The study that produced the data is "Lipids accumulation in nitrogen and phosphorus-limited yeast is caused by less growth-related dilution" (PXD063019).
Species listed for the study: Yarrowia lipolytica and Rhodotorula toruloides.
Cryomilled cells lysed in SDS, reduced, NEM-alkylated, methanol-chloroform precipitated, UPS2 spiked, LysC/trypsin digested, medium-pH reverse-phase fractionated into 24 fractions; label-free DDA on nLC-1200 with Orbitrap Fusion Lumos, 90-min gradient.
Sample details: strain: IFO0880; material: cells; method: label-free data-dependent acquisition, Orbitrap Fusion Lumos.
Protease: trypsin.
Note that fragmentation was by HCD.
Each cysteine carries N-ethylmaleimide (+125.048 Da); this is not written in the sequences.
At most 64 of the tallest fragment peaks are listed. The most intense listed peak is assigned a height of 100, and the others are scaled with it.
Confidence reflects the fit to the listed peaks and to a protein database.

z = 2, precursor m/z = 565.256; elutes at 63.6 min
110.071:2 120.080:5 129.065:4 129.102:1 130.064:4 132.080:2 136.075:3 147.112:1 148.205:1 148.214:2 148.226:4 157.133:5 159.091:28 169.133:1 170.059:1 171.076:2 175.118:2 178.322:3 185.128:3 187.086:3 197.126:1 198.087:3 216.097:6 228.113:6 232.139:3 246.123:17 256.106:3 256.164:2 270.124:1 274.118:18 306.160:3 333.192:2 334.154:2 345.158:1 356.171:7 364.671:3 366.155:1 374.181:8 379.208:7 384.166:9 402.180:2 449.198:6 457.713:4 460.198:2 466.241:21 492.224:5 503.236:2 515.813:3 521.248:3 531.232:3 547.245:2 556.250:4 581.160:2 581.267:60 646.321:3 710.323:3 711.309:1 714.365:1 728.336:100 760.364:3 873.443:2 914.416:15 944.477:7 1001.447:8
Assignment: GASWFN(+0.98)SFGR (99%)
Calculated mass: 1128.4989 Da | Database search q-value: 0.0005 | Measured neutral mass: 1128.497 Da
What each peak is: 120.080 imm F, 129.065 b2, 159.091 imm W, 175.118 y1, 198.087 b3-H2O, 216.097 b3, 232.139 y2, 246.123 internal-SW-CO, 256.106 internal-SW-H2O, 274.118 internal-SW, 306.160 internal-WF-CO, 334.154 internal-WF, 345.158 internal-ASW, 364.671 y6++, 374.181 a4, 379.208 y3, 384.166 b4-H2O, 402.180 b4, 449.198 y7-NH3++, 457.713 y7++, 466.241 y4, 492.224 y8-H2O++, 531.232 b5-H2O, 556.250 prec-H2O++, 581.267 y5, 710.323 y6-H2O, 711.309 y6-NH3, 728.336 y6, 914.416 y7, 1001.447 y8